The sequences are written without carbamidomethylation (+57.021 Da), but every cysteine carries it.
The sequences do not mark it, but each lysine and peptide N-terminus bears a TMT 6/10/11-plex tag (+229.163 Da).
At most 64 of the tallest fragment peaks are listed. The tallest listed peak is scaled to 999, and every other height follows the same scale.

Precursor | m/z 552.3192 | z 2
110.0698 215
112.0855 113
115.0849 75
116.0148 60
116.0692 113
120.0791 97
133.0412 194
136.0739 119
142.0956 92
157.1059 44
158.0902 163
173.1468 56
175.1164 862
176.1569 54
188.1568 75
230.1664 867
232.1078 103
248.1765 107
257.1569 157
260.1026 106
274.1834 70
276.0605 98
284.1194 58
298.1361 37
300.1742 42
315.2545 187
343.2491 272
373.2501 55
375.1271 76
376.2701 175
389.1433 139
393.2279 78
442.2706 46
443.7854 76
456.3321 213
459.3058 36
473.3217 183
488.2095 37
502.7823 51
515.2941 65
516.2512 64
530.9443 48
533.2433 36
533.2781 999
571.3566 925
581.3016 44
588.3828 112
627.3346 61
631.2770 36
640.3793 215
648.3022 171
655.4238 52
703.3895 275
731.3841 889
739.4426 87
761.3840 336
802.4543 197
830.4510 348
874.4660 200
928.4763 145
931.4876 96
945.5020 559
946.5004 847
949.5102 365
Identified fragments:
175.12,y1
274.18,y2
373.25,y3
533.28,y4
648.30,y5
761.38,y6
343.25,b1
456.33,b2
571.36,b3
731.38,b4
830.45,b5
157.11,y1-H2O
158.09,y1-NH3
257.16,y2-NH3
516.25,y4-NH3
631.28,y5-NH3
315.25,a1
703.39,a4
802.45,a5
232.11,internal-CV-CO
260.10,internal-CV
276.06,internal-DC
375.13,internal-DCV
389.14,internal-LDC
488.21,internal-LDCV
112.09,immonium R-NH3
133.04,immonium C(cam)
230.17,tag ion
Likeliest peptide: LLDCVVR 50%; IIDCVVR 50%
The I/L forms fit the peaks equally well.
Neutral mass: 1102.624 Da

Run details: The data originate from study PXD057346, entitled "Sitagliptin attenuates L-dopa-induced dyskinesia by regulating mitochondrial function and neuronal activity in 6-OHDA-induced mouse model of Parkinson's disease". Species: Mus musculus. Sample conditions: run type: fraction series; material: striatum; mixed conditions: vehicle + L-dopa and sitagliptin + L-dopa; fraction: fraction 01. The protease used was trypsin. Instrument: Orbitrap Exploris 240, HCD.